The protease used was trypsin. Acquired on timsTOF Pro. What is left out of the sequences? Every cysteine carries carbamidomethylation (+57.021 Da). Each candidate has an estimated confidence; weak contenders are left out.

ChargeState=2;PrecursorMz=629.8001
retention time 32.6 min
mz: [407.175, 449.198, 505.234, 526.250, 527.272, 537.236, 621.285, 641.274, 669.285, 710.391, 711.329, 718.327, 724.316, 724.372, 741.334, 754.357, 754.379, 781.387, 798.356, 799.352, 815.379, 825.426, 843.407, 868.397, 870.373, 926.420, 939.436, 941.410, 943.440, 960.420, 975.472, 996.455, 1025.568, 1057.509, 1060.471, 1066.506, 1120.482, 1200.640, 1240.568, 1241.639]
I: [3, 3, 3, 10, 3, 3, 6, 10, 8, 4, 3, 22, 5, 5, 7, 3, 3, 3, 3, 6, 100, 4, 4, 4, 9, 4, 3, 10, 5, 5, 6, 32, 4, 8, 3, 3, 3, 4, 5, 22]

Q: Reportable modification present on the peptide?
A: Negative.

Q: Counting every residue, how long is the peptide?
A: A total of 11 residues.

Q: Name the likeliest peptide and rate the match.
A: VYGANIDYSEK - 0.99

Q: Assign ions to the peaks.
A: 505.23 b5+; 526.25 y4+; 621.29 p-NH3++; 641.27 y5+; 754.36 y6+; 868.40 y7+; 939.44 y8+; 996.46 y9+